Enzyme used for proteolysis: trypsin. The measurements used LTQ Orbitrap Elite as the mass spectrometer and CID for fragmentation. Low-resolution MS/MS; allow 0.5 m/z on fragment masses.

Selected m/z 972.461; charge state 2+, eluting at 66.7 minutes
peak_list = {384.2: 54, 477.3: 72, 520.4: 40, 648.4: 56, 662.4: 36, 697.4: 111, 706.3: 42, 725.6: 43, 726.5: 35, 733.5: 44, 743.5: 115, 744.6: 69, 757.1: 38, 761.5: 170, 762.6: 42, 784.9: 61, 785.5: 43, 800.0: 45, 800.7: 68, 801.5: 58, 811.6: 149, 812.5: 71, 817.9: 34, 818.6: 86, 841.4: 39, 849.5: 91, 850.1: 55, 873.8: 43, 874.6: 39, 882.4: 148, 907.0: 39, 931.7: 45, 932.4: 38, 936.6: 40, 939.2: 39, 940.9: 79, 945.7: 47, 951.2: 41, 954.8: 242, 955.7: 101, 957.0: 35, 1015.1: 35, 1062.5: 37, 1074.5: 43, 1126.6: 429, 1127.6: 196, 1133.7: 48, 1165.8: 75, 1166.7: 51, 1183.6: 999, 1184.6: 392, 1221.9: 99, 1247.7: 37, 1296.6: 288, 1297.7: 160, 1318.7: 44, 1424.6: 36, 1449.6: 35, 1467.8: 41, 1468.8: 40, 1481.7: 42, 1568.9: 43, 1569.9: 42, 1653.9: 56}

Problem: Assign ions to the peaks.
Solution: 477.3 y4, 697.4 y6, 811.6 y7, 882.4 y8, 1126.6 y10, 1183.6 y11, 1296.6 y12, 1481.7 y14, 1568.9 y15, 784.9 y15^2+, 849.5 y16^2+, 520.4 b5, 648.4 b6, 761.5 b7, 818.6 b8, 1062.5 b10, 1133.7 b11, 1247.7 b12, 1467.8 b14, 1653.9 b15, 743.5 b7-18, 733.5 a7, 762.6 b7 isotope, 812.5 y7 isotope, 1127.6 y10 isotope, 1184.6 y11 isotope, 1297.7 y12 isotope, 1468.8 b14 isotope, 1569.9 y15 isotope

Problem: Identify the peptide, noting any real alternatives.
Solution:
- FVESGQLGPFANGYWGSK | 0.90

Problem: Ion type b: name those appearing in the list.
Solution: b5, b6, b7, b8, b10, b11, b12, b14 and b15.

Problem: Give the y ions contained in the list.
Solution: y4, y6, y7, y8, y10, y11, y12, y14, y15 and y16.

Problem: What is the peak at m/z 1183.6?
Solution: The peak at m/z 1183.6 comes from y11, that is, the last 11 residues (GPFANGYWGSK), charge 1+.